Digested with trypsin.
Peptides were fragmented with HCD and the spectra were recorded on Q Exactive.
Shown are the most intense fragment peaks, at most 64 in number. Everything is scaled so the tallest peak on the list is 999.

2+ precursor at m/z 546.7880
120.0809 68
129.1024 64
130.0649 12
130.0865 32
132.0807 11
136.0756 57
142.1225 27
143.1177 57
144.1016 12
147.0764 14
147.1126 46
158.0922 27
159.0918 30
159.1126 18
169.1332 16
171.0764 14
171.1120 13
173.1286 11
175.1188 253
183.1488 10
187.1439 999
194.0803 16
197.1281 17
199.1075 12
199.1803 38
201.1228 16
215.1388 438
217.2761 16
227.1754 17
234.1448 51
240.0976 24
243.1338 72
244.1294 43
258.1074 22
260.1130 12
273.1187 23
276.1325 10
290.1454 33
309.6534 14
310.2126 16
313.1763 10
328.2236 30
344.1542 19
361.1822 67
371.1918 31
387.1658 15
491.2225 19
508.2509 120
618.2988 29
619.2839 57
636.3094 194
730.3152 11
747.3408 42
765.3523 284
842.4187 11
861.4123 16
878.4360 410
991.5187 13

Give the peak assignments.
175.1188 is y1 +R | 290.1454 is y2 +D | 361.1822 is y3 +A | 508.2509 is y4 +F | 636.3094 is y5 +Q | 765.3523 is y6 +E | 878.4360 is y7 +L | 991.5187 is y8 +L | 215.1388 is b2 +TL | 328.2236 is b3 +L | 158.0922 is y1-NH3 | 273.1187 is y2-NH3 | 344.1542 is y3-NH3 | 491.2225 is y4-NH3 | 618.2988 is y5-H2O | 619.2839 is y5-NH3 | 309.6534 is y5-H2O 2+ | 747.3408 is y6-H2O | 861.4123 is y7-NH3 | 197.1281 is b2-H2O | 310.2126 is b3-H2O | 187.1439 is a2 | 199.1803 is int LL-CO | 227.1754 is int LL | 240.0976 is int EQ-H2O | 243.1338 is int LE | 258.1074 is int EQ | 276.1325 is int QF | 371.1918 is int LEQ | 120.0809 is imm(F)

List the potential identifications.
TLLEQFADR, probability 99%

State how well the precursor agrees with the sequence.
+0.3 ppm, based on a calculated m/z of 546.7878.

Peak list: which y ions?
y1, y2, y3, y4, y5, y6, y7 and y8.

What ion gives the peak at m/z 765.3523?
That's y6 at m/z 765.3523, in other words the last 6 residues (EQFADR), charge 1+.

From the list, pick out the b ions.
b2 and b3.